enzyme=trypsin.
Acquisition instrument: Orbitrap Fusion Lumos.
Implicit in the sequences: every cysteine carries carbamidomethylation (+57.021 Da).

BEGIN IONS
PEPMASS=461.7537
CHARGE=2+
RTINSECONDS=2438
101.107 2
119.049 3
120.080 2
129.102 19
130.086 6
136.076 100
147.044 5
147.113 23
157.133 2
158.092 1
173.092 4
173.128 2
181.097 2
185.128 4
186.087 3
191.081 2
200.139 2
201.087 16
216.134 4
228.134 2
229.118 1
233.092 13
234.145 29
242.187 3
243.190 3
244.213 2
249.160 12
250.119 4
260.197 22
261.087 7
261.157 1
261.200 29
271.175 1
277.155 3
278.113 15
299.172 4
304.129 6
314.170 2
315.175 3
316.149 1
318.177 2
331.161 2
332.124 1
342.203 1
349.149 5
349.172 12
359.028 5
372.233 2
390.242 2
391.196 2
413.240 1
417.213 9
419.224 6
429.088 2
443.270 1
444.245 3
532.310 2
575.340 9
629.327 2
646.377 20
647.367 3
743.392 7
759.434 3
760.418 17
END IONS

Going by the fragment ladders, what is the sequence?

Precursor m/z 461.7537 at 2+ works out to 921.493 Da neutral mass.

Reading from the C-terminal end, the y series starts at water plus a proton (19.018):
y1 147.113: +128.095 = K
y2 261.157: +114.044 = N
y3 318.177: +57.020 = G
y4 419.224: +101.047 = T
y5 532.310: +113.086 = L/I
y7 759.434: +227.124 = possibly A + R, or L/I + N, or Q + V
From the last y ion up to MH+: 163.07 = Y

b series, reading in from the N-terminus, initial value a proton (1.007):
b2 277.155: +276.148 = possibly L/I + Y
b3 391.196: +114.041 = N

Across the two ladders, b 277.155 to the complement of y 759.434: 113.08 = L/I

For the matched peptide, YLNITGNK, the calculated mass is 921.492 Da. Caveat: nothing in these steps tells L from I.

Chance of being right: 99%
Peak annotations:
y1+ 147.113
y2+ 261.157
y3+ 318.177
y4+ 419.224
y5+ 532.310
y7+ 759.434
b2+ 277.155
b3+ 391.196
y1-H2O+ 129.102
y1-NH3+ 130.086
y6-NH3+ 629.327
a2+ 249.160
K immonium 101.107
Y immonium 136.076
Further peaks fit a co-eluting peptide: YNALLDSK/2 at m/z 462.25, with y2+ 234.145, b2+ 278.113, b3+ 349.149, y3+ 349.172, y5+ 575.340, y6+ 646.377, y7+ 760.418